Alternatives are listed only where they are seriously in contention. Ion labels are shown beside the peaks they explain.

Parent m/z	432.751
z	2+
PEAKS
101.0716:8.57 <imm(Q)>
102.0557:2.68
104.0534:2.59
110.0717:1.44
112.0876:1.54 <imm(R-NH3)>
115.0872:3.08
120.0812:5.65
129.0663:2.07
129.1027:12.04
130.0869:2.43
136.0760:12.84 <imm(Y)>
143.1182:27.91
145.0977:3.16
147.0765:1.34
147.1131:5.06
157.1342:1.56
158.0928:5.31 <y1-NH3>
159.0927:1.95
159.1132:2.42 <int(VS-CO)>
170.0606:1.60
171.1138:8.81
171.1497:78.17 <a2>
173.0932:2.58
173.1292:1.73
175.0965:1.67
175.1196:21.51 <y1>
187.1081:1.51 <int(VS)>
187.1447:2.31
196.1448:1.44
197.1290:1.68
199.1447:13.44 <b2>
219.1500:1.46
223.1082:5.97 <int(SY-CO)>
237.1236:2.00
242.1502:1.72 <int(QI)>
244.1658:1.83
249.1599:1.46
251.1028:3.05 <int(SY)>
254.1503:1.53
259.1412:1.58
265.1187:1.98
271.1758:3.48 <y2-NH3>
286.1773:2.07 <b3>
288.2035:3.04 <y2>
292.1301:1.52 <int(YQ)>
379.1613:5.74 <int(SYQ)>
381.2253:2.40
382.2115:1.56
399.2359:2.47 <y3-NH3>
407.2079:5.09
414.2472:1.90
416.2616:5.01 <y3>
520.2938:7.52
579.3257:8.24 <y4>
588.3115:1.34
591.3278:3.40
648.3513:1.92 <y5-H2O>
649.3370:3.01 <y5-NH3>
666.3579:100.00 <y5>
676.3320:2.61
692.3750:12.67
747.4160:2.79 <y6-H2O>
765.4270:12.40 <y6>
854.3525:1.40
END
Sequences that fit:
1. VVSYQIR (confidence 0.99)
Modifications: none; Calculated monoisotopic mass: 863.4865 Da; Bond coverage: 6 of 6; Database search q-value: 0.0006; From protein: Probable ATP-dependent RNA helicase DHX37 (DHX37, Q8IY37); Position in protein: 328-334; Measured neutral mass: 863.487 Da; Order not fixed by the main ion series: none

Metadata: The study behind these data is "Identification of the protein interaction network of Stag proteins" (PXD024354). Sample organism: Homo sapiens. Sample conditions: strain: HCT116 RAD21-mAID-mClover OsTIR1; material: chromatin-bound protein immunoprecipitate. The digesting enzyme was trypsin. The spectra were recorded on Q Exactive. The peak lists were processed by MaxQuant, which moves fragments of known charge to their 1+ m/z.